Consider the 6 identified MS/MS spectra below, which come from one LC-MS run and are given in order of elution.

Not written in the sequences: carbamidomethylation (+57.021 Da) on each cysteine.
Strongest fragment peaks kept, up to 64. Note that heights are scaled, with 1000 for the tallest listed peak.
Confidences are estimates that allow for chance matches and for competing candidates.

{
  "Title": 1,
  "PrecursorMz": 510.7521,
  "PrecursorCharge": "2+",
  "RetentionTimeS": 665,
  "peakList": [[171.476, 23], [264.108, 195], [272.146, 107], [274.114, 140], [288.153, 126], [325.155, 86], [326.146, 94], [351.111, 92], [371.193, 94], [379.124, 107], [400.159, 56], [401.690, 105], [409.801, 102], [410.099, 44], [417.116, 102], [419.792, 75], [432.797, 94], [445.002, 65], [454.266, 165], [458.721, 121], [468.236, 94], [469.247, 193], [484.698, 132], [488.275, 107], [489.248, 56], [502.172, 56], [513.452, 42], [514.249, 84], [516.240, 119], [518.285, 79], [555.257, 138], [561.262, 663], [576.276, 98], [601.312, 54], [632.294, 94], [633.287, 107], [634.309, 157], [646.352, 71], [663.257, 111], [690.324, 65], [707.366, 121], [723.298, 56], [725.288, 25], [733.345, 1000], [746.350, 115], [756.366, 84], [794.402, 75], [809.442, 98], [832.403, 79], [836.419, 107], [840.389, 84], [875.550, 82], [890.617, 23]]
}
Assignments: 561.262 is y5, 632.294 is y6, 733.345 is y7, 832.403 is y8, 288.153 is b3, 458.721 is y9-NH3 2+, 371.193 is b4-H2O
Likeliest peptide: STVTAPSSDR - highly likely
Observed mass: 1019.490 Da

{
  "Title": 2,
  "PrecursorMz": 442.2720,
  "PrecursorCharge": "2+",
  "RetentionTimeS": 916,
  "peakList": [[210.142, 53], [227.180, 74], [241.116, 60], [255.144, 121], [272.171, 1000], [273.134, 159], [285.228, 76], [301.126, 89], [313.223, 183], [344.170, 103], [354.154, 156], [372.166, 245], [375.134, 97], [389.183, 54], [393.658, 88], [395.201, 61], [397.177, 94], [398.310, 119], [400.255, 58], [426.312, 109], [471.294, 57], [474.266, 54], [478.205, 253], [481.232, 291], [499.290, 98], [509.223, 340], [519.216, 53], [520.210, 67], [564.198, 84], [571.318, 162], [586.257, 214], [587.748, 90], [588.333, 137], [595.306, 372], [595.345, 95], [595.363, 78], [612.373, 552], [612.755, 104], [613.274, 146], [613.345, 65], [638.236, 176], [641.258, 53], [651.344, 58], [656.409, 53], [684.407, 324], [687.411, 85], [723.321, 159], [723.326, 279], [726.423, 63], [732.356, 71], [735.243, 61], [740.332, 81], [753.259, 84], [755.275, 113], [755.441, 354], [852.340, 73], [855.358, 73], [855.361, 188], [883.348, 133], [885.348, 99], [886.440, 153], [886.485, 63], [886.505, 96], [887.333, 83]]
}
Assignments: 272.171 is y2, 571.318 is y5, 684.407 is y6, 755.441 is y7, 313.223 is b3, 426.312 is b4, 612.373 is b6, 255.144 is y2-NH3, 595.345 is b6-NH3, 285.228 is a3, 398.310 is a4
Likeliest peptide: KAIIADPR - almost certain
Observed mass: 882.529 Da

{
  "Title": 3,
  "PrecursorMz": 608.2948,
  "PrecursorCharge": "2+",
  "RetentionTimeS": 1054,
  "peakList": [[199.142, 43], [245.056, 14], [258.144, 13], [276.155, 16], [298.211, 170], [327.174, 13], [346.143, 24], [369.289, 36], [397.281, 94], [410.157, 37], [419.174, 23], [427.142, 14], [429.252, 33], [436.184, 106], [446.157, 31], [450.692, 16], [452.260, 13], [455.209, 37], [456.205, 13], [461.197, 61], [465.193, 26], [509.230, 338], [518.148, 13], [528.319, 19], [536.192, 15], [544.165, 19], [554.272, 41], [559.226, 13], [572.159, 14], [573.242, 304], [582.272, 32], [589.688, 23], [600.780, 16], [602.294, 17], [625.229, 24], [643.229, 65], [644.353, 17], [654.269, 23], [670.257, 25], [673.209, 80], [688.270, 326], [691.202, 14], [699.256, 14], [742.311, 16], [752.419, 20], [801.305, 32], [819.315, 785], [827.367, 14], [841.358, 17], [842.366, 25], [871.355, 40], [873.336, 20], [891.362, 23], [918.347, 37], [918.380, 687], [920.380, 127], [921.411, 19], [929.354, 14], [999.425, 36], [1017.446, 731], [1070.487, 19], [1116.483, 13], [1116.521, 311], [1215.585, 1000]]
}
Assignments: 276.155 is y2, 436.184 is y3, 573.242 is y4, 688.270 is y5, 819.315 is y6, 410.157 is y6 2+, 918.380 is y7, 1017.446 is y8, 509.230 is y8 2+, 1116.521 is y9, 199.142 is b2, 298.211 is b3, 397.281 is b4, 528.319 is b5, 258.144 is y2-H2O, 670.257 is y5-H2O, 801.305 is y6-H2O, 450.692 is y7-H2O 2+, 999.425 is y8-H2O, 1215.585 is prec, 346.143 is int. VMD, 429.252 is int. VVVM, 544.165 is int. MDHC
Likeliest peptide: VVVVMDHCEK - almost certain
Observed mass: 1214.575 Da

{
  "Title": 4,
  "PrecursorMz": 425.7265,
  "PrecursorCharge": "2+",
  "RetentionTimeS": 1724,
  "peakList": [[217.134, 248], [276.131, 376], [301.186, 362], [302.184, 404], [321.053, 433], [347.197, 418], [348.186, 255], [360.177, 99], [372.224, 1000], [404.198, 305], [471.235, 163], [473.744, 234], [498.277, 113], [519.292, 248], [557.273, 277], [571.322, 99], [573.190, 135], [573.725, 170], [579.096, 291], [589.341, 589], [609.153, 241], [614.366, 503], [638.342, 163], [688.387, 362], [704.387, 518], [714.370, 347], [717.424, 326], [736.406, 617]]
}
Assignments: 301.186 is y3, 372.224 is y4, 519.292 is y5
Likeliest peptide: FSPFAPGK - highly likely
Observed mass: 849.438 Da

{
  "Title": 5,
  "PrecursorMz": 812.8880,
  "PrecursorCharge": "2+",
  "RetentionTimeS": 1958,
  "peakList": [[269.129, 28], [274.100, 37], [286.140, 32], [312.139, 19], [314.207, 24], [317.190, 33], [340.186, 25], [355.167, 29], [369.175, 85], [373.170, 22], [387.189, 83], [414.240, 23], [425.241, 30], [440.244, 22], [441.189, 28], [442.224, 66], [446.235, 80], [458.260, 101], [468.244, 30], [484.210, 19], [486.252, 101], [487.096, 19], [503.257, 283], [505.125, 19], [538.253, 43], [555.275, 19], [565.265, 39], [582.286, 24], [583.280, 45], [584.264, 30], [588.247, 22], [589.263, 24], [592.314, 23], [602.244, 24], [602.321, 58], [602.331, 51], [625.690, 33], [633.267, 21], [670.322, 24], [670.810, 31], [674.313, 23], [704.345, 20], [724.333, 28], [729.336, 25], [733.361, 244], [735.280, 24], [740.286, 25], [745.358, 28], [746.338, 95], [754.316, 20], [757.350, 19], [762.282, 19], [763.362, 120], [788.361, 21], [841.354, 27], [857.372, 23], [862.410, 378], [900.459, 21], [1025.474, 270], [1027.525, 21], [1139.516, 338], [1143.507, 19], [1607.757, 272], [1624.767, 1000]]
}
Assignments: 317.190 is y3, 446.235 is y4, 503.257 is y5, 602.321 is y6, 733.361 is y7, 862.410 is y8, 1025.474 is y9, 1139.516 is y10, 670.322 is y12 2+, 286.140 is b3, 387.189 is b4, 486.252 is b5, 763.362 is b7, 369.175 is b4-H2O, 468.244 is b5-H2O, 582.286 is b6-H2O, 583.280 is b6-NH3, 745.358 is b7-H2O, 746.338 is b7-NH3, 458.260 is a5, 1624.767 is prec, 373.170 is int. GDTV
Likeliest peptide: LGDTVNYEMVGEAAR - almost certain
Observed mass: 1623.761 Da

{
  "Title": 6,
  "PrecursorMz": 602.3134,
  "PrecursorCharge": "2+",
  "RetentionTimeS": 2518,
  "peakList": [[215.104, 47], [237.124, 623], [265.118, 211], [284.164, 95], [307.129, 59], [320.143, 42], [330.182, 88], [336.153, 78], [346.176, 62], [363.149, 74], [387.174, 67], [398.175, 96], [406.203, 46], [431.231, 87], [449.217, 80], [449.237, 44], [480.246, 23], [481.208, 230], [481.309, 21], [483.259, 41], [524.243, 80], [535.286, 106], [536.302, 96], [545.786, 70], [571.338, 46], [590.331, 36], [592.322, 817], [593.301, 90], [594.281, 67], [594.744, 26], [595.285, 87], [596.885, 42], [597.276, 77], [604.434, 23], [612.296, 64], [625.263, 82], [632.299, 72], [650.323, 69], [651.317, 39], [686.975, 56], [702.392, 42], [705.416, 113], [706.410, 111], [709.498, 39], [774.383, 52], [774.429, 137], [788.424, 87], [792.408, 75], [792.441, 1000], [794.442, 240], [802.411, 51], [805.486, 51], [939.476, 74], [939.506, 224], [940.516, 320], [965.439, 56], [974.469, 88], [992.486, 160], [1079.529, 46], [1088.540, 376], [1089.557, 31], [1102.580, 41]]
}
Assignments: 592.322 is y6, 705.416 is y7, 792.441 is y8, 939.506 is y9, 1102.580 is y10, 265.118 is b2, 612.296 is b5, 774.429 is y8-H2O, 481.208 is b4-H2O, 594.281 is b5-H2O, 651.317 is b6-H2O, 237.124 is a2, 593.301 is prec-H2O 2+, 398.175 is int. YFS
Likeliest peptide: TYFSIGGGFVR - almost certain
Observed mass: 1202.612 Da

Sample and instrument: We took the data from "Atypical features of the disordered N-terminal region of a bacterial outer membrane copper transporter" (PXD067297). Sample source (organism): Caulobacter vibrioides NA1000. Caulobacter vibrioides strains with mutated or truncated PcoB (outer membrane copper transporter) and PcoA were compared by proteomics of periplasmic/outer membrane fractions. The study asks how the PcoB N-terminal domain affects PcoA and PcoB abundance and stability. Experimental condition: strain: NA1000; medium: PYE. Proteins were subjected to digestion with trypsin. Spectra from timsTOF Pro.